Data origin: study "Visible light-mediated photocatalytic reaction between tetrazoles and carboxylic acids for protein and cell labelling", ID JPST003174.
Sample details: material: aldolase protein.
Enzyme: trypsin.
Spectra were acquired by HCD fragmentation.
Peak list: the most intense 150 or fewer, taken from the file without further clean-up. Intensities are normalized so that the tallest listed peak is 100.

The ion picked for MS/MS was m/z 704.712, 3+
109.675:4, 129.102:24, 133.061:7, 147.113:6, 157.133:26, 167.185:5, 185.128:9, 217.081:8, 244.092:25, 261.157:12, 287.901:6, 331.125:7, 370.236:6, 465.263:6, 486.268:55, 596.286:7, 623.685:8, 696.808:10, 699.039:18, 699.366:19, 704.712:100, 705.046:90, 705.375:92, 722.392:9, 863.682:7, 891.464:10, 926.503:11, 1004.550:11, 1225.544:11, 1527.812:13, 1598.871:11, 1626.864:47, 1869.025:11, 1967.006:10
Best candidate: DQLIH(+57.02)NLLKEEHVPQNK (favoured)
Precursor neutral mass: 2111.114 Da
Fragment ions: y1-H2O = 129.102; y1 = 147.113; b2 = 244.092; y2 = 261.157; y4 = 486.268; y15^3+ = 623.685; precursor-NH3^3+ = 699.039; precursor^3+ = 704.712; precursor^3+ isotope = 705.046; precursor^3+ 2nd isotope = 705.375; y6 = 722.392; b7 = 891.464; b15^2+ = 926.503; b8 = 1004.550; b12 = 1527.812; a13 = 1598.871; b13 = 1626.864; y15 = 1869.025